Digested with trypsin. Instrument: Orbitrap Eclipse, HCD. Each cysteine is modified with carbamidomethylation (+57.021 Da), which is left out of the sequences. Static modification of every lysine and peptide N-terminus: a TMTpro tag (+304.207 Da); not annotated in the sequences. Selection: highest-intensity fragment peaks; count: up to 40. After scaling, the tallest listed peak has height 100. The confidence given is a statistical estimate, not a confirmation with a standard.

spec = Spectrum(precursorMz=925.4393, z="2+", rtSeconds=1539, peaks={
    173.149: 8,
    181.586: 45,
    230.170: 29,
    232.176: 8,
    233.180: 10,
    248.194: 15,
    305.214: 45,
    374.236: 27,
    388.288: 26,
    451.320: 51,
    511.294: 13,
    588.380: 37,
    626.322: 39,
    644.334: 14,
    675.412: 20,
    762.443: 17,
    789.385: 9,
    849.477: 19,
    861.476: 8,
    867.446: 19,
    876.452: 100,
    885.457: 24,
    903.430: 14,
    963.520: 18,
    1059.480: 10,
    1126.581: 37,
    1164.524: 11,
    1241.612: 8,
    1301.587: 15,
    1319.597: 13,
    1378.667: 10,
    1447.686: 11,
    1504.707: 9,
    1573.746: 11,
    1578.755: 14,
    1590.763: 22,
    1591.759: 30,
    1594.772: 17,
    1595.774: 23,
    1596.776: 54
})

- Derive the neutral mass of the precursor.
  M = (m/z − 1.00728) × 2 = 1848.864 Da.

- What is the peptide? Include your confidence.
    S[+79.9663]HDYNSSSHK, 0.99

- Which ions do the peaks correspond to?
  y1 (451.320), y2 (588.380), y3 (675.412), y4 (762.443), y5 (849.477), y6 (963.520), y7 (1126.581), y8 (1241.612), y9 (1378.667), b2-H3PO4 (511.294), b3-H3PO4 (626.322), b4-H3PO4 (789.385), b5-H3PO4 (903.430), b8-H3PO4 (1164.524), b9-H3PO4 (1301.587), p-H3PO4++ (876.452), tag ion (305.214)

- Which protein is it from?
  Eukaryotic translation initiation factor 2-alpha kinase PK4 (PK4, C6KTB8), residues 2354 to 2363.

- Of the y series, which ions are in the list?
  y1, y2, y3, y4, y5, y6, y7, y8 and y9.

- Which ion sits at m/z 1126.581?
  For m/z 1126.581, the assignment is y7: the last 7 residues (YNSSSHK), charge 1+.